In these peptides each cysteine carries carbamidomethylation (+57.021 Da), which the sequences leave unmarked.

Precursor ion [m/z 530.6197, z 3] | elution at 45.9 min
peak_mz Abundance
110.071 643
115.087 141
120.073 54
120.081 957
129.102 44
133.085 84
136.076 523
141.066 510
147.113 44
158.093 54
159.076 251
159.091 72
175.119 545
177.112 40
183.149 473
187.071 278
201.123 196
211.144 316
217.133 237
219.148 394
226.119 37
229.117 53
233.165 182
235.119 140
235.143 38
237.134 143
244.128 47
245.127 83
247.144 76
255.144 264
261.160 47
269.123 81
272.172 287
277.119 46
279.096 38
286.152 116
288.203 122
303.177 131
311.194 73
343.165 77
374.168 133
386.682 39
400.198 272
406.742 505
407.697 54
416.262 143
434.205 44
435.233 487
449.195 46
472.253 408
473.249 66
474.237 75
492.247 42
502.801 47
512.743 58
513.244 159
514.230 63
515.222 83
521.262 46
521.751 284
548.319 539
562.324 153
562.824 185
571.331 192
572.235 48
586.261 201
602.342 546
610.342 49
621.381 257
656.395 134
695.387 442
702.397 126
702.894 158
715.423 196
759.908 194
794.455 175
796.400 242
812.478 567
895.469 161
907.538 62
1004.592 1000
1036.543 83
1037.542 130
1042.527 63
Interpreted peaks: 175.119 [y1 +R], 272.172 [y2 +P], 435.233 [y3 +Y], 548.319 [y4 +L], 695.387 [y5 +F], 794.455 [y6 +V], 907.538 [y7 +L], 1004.592 [y8 +P], 502.801 [y8++], 571.331 [y9++ +H], 702.397 [y11++ +YV], 759.908 [y12++ +D], 187.071 [b2 +AD], 586.261 [b5 +YVH], 796.400 [b7 +PL], 895.469 [b8 +V], 1042.527 [b9 +F], 158.093 [y1-NH3], 255.144 [y2-NH3], 159.076 [a2], 183.149 [int(PL-CO)], 211.144 [int(PL)], 233.165 [int(FL-CO)], 235.119 [int(HP)], 237.134 [int(VH)], 261.160 [int(FL)], 279.096 [int(DY)], 400.198 [int(YVH)], 515.222 [int(DYVH)], 110.071 [H immonium], 120.081 [F immonium], 136.076 [Y immonium], 702.894 [y11++ 13C]
Top hit: ADYVHPLVFLYPR, 99%
Modified residues: none; Formula: C78H112N18O18; Theoretical neutral mass: 1588.8402 Da; Share of listed intensity explained: 57%; Protein match: GH18 domain-containing protein (NEZAVI_LOCUS5347, A0A9P0H4L5); Precursor neutral mass: 1588.837 Da
Likely also present: FVPLWIGAR/2 at m/z 529.81, with 247.144 [b2], 303.177 [y3], 416.262 [y4], 602.342 [y5], 715.423 [y6], 812.478 [y7]

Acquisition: Origin (species): Nezara viridula. The sample: material: salivary glands; sex and stage: mature female; extract: soluble protein extract, trypsin digest. Proteins were cut into peptides with trypsin. The spectra were recorded on Q Exactive Plus.